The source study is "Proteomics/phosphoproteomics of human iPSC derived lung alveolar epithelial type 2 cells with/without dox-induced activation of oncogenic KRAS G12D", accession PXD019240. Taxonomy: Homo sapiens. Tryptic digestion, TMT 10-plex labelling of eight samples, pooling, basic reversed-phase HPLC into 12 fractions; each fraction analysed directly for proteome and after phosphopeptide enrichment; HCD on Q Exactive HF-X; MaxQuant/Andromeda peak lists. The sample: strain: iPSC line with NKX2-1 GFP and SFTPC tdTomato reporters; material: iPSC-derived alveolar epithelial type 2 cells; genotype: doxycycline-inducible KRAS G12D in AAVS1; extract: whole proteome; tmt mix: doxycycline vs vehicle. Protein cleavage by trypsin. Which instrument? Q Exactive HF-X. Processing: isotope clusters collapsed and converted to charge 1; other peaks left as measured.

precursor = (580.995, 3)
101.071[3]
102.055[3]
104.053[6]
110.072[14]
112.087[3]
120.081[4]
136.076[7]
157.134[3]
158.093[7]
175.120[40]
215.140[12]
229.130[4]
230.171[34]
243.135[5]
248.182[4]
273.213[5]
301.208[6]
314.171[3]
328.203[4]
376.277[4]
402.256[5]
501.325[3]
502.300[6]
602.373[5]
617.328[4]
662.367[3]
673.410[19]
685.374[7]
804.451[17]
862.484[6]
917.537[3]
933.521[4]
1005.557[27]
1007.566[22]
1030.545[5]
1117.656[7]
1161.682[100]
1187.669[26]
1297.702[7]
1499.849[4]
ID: ELALQPK(+229.16)DDIVDR (0.80)
Neutral mass: 1739.963 Da
Annotation: 101.071 [immonium Q], 102.055 [a1], 112.087 [immonium R-NH3], 158.093 [y1-NH3], 175.120 [y1], 215.140 [a2], 230.171 [tag ion], 243.135 [b2], 314.171 [b3], 502.300 [y4], 617.328 [y5], 1297.702 [y9-NH3]